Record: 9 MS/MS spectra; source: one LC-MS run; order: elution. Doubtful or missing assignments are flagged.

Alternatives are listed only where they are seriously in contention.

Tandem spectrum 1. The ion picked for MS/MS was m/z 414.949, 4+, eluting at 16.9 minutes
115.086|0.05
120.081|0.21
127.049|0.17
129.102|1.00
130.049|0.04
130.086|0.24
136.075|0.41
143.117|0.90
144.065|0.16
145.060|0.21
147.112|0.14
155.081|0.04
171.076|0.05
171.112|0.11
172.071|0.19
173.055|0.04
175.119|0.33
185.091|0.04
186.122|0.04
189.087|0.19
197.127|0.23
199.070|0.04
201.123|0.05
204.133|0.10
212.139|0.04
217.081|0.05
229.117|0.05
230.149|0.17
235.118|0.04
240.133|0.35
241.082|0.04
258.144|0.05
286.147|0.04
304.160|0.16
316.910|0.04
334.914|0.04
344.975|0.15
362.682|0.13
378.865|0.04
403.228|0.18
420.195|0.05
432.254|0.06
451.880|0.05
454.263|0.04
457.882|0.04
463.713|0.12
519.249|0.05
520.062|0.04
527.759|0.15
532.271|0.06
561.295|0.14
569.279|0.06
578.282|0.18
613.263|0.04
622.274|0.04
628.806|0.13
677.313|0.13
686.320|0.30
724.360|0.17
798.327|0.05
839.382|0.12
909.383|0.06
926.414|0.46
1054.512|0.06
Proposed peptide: N(+0.98)GIDTTKSDYEREK (probable)
PTMs: deamidation on N1 | Source protein: Mitochondria-targeted chaperonin (CPN60_1, B7FQ72) | Precursor neutral mass: 1655.767 Da
Annotated peaks: 129.102 = y1-18, 926.414 = y7, 136.075 = imm. Y, 686.320 = y11^2+, 130.086 = y1-17, 145.060 = a2, 578.282 = y9^2+, 724.360 = y5, 527.759 = y8^2+, 561.295 = y4, 147.112 = y1, 628.806 = y10^2+, 362.682 = y5^2+, 677.313 = y11-18^2+, 463.713 = y7^2+, 839.382 = y6, 432.254 = y3, 569.279 = y9-18^2+, 1054.512 = y8, 909.383 = y7-17, 420.195 = y6^2+, 519.249 = y8-17^2+, 258.144 = a3, 173.055 = b2, 457.882 = y11^3+, 613.263 = b11^2+

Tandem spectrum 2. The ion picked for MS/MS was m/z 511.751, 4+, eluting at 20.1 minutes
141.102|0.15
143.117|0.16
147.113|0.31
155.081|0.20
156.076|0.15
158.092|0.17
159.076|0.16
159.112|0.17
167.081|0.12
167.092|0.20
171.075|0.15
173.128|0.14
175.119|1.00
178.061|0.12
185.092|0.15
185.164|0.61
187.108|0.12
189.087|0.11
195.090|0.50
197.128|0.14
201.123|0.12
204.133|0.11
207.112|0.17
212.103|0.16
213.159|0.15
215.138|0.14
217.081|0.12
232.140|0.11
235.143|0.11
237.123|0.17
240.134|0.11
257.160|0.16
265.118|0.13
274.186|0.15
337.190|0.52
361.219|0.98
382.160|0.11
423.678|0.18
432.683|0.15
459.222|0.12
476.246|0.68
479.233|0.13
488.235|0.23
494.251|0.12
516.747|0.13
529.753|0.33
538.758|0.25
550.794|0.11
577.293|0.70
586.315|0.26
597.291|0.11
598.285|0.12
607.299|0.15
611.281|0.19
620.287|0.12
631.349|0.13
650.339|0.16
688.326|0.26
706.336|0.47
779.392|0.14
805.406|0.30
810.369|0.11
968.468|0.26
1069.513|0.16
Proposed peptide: LVGHTSQN(+0.98)HTYVETDSVR (possible) / LVGHTSQ(+0.98)NHTYVETDSVR (unlikely)
The fragments leave the site open.
Source protein: Coatomer subunit delta (PTTT1_LOCUS35330, A0A8J9X741) | Precursor neutral mass: 2042.975 Da
Annotated peaks, taking the likeliest candidate: 175.119 = y1, 361.219 = y3, 577.293 = y5, 476.246 = y4, 185.164 = a2, 706.336 = y6, 529.753 = b10-18^2+, 805.406 = y7, 968.468 = y8, 688.326 = y6-18, 538.758 = b10^2+, 488.235 = b9^2+, 611.281 = y16^3+, 158.092 = y1-17, 237.123 = int TY-28, 159.112 = int SV-28, 257.160 = y2-17, 1069.513 = y9, 274.186 = y2, 171.075 = int TS-18, 213.159 = b2, 265.118 = int TY, 479.233 = b9-18^2+, 187.108 = int SV, 217.081 = int TD, 459.222 = y4-17, 620.287 = b11^2+, 810.369 = y14-18^2+, 189.087 = int TS

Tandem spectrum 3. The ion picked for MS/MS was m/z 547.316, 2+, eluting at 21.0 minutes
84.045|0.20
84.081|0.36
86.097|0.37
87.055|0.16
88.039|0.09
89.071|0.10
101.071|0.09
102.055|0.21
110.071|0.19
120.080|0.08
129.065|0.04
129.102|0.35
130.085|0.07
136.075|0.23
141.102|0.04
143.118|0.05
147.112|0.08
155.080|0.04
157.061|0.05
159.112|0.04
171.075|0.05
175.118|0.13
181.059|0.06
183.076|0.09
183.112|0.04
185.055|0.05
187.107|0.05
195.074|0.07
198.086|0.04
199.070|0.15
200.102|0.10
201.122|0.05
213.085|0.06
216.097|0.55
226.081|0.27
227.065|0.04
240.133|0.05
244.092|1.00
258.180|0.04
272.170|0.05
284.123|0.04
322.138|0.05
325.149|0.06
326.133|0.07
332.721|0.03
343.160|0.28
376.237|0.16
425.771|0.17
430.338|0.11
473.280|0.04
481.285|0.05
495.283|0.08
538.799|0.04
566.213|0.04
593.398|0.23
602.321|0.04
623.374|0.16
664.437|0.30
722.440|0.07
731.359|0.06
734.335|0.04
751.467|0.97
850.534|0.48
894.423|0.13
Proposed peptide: NEVSAYLK(+42.05)K (probable)
PTMs: trimethylation on K8 | Source protein: Elongation factor 1 alpha (Q5EUA2) | Precursor neutral mass: 1092.617 Da
Annotated peaks: 244.092 = b2, 751.467 = y6, 216.097 = a2, 850.534 = y7, 86.097 = imm. L/I, 84.081 = imm. K-17, 129.102 = y1-18, 664.437 = y5, 343.160 = b3, 226.081 = b2-18, 136.075 = imm. Y, 593.398 = y4, 102.055 = imm. E, 84.045 = imm. E-18, 425.771 = y7^2+, 87.055 = a1, 376.237 = y6^2+, 430.338 = y3, 147.112 = y1, 326.133 = b3-17, 130.085 = y1-17, 325.149 = b3-18, 187.107 = int VS, 481.285 = y8-18^2+, 322.138 = int SAY, 227.065 = b2-17, 538.799 = precursor-17^2+, 159.112 = int VS-28, 332.721 = y5^2+

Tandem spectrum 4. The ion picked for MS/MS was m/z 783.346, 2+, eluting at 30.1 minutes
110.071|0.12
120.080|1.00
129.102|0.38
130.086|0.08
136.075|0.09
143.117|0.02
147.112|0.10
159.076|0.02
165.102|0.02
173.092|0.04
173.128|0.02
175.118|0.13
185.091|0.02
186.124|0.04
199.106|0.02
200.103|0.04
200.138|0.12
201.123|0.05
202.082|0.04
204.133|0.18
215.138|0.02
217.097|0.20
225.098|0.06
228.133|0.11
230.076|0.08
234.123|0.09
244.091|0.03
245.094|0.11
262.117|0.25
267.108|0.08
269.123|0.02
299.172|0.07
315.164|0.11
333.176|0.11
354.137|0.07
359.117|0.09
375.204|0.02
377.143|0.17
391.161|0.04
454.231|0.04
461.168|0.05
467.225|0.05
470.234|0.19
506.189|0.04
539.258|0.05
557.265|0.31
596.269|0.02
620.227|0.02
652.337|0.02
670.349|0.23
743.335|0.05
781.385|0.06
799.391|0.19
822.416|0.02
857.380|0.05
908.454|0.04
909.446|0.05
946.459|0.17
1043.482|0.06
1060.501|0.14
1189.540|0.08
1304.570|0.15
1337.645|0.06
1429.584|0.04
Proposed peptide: FNDENFELSHEGK (likely)
Precursor neutral mass: 1564.677 Da
Annotated peaks: 120.080 = imm. F, 129.102 = y1-18, 557.265 = y5, 262.117 = b2, 670.349 = y6, 799.391 = y7, 470.234 = y4, 204.133 = y2, 377.143 = b3, 946.459 = y8, 1304.570 = y11, 1060.501 = y9, 110.071 = imm. H, 333.176 = y3, 315.164 = y3-18, 245.094 = b2-17, 147.112 = y1, 359.117 = int NDE, 234.123 = a2, 1189.540 = y10, 267.108 = int HE, 230.076 = int ND, 130.086 = y1-17, 354.137 = int SHE, 781.385 = y7-18, 1043.482 = y9-17, 225.098 = int SH, 201.123 = int LS, 539.258 = y5-18, 467.225 = int ELSH, 202.082 = int ND-28, 391.161 = int ENF, 506.189 = b4, 186.124 = y2-18, 244.091 = int EN, 173.128 = int LS-28, 652.337 = y6-18, 620.227 = b5

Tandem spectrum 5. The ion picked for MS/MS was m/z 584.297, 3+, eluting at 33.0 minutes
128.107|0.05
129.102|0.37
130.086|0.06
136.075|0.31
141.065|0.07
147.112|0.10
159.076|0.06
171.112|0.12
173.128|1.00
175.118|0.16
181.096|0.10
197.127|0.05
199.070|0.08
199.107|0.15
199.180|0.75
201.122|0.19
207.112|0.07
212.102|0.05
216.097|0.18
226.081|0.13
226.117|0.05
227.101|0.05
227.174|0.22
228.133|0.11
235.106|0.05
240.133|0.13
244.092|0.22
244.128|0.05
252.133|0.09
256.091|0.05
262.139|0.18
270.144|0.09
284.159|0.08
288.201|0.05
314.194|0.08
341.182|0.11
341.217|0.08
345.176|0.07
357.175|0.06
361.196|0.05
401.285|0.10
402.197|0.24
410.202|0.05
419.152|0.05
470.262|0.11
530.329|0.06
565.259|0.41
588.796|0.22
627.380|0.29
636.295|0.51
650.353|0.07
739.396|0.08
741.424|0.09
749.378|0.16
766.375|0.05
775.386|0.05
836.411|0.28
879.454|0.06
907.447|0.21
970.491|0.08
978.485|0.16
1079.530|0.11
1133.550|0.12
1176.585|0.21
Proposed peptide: SLGTEKYNDNPELLR as its M+2 isotope (probable) / SLGTEKYN(+0.98)DNPELLR as its M+1 isotope (unlikely)
Deamidation and a 13C precursor both add about 1 Da.
PTMs: none | Source protein: 60S ribosomal protein L7a (PHATRDRAFT_23079, B7GA10) | Precursor neutral mass: 1749.869 Da (M+2 peak)
Annotated peaks, taking the likeliest candidate: 173.128 = a2, 136.075 = imm. Y, 627.380 = y5, 201.122 = b2, 175.118 = y1, 240.133 = b3-18, 1133.550 = y9, 341.182 = b4-18, 401.285 = y3, 741.424 = y6, 970.491 = y8, 314.194 = y5^2+, 530.329 = y4, 288.201 = y2, 766.375 = y13-17^2+

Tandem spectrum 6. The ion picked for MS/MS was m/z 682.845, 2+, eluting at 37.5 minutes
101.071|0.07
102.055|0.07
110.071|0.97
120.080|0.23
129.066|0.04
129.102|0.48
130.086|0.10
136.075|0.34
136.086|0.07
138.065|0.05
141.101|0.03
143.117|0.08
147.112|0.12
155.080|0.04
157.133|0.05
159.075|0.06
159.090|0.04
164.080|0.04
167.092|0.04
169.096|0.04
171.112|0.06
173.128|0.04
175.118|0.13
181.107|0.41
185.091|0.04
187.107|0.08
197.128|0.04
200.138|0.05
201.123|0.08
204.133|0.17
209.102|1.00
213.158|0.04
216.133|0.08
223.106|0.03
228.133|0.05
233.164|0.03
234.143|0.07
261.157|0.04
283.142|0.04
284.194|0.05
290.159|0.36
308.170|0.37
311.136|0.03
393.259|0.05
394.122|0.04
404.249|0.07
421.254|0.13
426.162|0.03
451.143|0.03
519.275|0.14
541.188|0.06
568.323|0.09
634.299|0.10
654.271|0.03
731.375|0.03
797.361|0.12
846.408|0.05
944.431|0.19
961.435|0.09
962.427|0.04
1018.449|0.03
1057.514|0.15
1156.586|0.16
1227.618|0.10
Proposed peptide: none found
Precursor neutral mass: 1363.675 Da

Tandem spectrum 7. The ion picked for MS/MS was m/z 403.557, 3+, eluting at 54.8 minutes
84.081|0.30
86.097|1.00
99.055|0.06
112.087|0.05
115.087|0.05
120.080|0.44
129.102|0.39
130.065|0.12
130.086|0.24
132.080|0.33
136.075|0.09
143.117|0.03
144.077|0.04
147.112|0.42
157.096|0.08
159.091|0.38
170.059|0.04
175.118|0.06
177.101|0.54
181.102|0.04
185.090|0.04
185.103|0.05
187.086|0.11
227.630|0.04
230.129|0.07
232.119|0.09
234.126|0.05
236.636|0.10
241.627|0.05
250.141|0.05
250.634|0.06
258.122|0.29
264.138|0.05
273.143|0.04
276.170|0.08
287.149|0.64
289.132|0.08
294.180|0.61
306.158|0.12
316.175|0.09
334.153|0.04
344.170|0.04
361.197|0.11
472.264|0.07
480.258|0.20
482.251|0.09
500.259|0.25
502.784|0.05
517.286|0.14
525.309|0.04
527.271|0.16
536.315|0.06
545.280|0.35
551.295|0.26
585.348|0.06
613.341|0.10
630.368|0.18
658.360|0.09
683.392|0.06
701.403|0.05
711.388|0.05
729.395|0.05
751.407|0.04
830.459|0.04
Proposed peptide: (+57.02)-FRPSLAWFK (probable)
PTMs: carbamidomethylation on the N-terminus | Source protein: Photosystem I P700 chlorophyll a apoprotein A2 (psaB, A0T0M7) | Precursor neutral mass: 1207.649 Da
Annotated peaks: 86.097 = imm. L/I, 294.180 = y2, 177.101 = a1, 120.080 = imm. F, 147.112 = y1, 129.102 = y1-18, 159.091 = imm. W, 545.280 = b4, 84.081 = imm. K-17, 258.122 = int AW, 551.295 = y4, 130.086 = y1-17, 480.258 = y3, 630.368 = a5, 527.271 = b4-18, 517.286 = a4, 306.158 = int WF-28, 361.197 = b2, 232.119 = y3-17^2+, 658.360 = b5, 276.170 = y2-18, 157.096 = int PS-28, 230.129 = int AW-28, 502.784 = y8^2+, 112.087 = imm. R-17, 701.403 = a6, 711.388 = b6-18, 729.395 = b6, 264.138 = b4-18^2+, 273.143 = b4^2+, 830.459 = y7-18, 344.170 = b2-17, 751.407 = y6, 334.153 = int WF, 181.102 = b2^2+, 185.090 = int PS

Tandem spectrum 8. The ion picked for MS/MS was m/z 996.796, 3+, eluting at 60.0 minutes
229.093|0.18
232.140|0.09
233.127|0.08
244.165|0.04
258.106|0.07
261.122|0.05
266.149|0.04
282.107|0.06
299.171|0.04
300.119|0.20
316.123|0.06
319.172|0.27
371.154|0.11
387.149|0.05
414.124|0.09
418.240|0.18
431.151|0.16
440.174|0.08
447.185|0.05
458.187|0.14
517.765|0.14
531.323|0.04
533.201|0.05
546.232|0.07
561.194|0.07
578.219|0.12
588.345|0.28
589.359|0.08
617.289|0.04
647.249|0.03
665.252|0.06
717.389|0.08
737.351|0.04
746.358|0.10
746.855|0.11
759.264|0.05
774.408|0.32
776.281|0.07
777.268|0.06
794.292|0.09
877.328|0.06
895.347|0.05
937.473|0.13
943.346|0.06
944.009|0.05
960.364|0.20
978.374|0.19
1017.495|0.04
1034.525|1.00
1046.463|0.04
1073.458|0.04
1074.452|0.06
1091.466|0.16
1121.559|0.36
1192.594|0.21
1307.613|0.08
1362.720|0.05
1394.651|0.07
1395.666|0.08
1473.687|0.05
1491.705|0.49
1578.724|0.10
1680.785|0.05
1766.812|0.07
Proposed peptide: (+57.02)-GNSDFSETTIISTSPSDASPYGEGIVSGR (likely)
Precursor neutral mass: 2987.366 Da
Annotated peaks: 1034.525 = y10, 1491.705 = y15, 1121.559 = y11, 774.408 = y8, 588.345 = y6, 319.172 = y3, 1192.594 = y12, 300.119 = int PSD, 978.374 = b9-18, 418.240 = y4, 229.093 = b2, 431.151 = b4, 1091.466 = b10-18, 458.187 = int PSDAS, 517.765 = y10^2+, 937.473 = y9, 578.219 = b5, 371.154 = int PSDA, 746.855 = y15^2+ M+1, 746.358 = y15^2+, 1578.724 = y16, 794.292 = b7, 232.140 = y2, 414.124 = b4-17, 233.127 = int PY-28, 1307.613 = y13, 717.389 = y7, 1395.666 = y14 M+1, 1766.812 = y18, 1394.651 = y14, 776.281 = b7-18, 561.194 = b5-17, 777.268 = b7-17, 877.328 = b8-18, 282.107 = int PSD-18, 316.123 = b3, 665.252 = b6, 447.185 = int PYGE, 261.122 = int PY, 895.347 = b8, 1473.687 = y15-18, 387.149 = int SPSD, 737.351 = y15-18^2+, 617.289 = int PYGEGI, 1017.495 = y10-17, 531.323 = y5

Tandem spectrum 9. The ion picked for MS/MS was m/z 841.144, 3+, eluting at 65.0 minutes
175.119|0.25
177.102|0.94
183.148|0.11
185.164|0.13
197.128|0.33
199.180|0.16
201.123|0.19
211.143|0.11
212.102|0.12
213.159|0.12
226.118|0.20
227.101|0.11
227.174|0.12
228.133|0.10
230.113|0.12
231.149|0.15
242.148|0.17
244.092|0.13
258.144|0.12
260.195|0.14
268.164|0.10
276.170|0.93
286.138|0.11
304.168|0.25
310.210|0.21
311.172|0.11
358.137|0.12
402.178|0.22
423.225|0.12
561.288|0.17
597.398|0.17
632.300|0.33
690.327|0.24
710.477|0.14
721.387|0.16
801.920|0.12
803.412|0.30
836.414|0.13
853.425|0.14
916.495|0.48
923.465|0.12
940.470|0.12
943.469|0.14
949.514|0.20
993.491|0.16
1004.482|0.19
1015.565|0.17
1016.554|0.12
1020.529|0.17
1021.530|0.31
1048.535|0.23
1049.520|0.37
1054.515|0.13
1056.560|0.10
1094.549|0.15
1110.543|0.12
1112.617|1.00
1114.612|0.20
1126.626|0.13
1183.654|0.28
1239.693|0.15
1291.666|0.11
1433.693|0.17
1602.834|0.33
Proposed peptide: IKELIITAGGENVAPVLIEDE(+57.02)LK (unlikely) / IKELIITAGGENVAPVLIED(+57.02)ELK (unlikely)
The fragments leave the site open.
Precursor neutral mass: 2520.410 Da
Annotated peaks, taking the likeliest candidate: 1112.617 = y9, 916.495 = y7, 803.412 = y6, 1183.654 = y10, 690.327 = y5, 310.210 = int PVL, 597.398 = b5, 1015.565 = y8, 561.288 = y4, 1239.693 = b12, 260.195 = y2, 710.477 = b6, 244.092 = int GGE, 212.102 = int TAG-18, 358.137 = int GGEN, 230.113 = int TAG, 268.164 = int VAP

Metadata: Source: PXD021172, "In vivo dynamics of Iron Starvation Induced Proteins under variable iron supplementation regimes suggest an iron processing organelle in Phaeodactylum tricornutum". Organism of origin: Phaeodactylum tricornutum. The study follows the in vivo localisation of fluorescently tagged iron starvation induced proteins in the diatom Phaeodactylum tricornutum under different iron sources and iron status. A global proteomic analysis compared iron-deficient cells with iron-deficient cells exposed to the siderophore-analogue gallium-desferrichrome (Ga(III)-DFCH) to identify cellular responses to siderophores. Experimental condition: material: cells. Enzyme used for proteolysis: trypsin. The mass spectrometer used for acquisition was Q Exactive Plus.